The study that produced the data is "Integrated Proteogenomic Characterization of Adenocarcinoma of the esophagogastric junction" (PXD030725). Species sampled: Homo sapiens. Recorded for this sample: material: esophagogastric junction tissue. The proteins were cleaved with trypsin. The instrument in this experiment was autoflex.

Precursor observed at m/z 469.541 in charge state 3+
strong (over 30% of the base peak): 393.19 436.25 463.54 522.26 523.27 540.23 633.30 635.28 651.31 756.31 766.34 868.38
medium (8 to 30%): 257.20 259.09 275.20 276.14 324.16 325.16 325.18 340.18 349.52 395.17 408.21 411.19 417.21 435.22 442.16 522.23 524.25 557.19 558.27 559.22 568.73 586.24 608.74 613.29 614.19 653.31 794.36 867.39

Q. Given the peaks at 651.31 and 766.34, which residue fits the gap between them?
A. The two peaks differ by 115.03; this matches aspartate (D), residue mass 115.03.

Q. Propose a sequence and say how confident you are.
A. HVSSETDESC(cam)KK (prob. 0.99)

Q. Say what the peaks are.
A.
257.20,y2-H2O+
324.16,b3+
393.19,b4-H2O+
411.19,b4+
463.54,precursor-H2O+++
522.23,b5-H2O+
522.26,y4+
633.30,y5-H2O+
635.28,y11++
651.31,y5+
756.31,b7+
766.34,y6+
867.39,y7+

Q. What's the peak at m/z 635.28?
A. The peak at m/z 635.28 is y11++: the last 11 residues (VSSETDESCKK), charge 2+.

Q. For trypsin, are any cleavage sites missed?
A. Number missed: 1, directly after K11.

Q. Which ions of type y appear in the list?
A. y4, y5, y6, y7 and y11.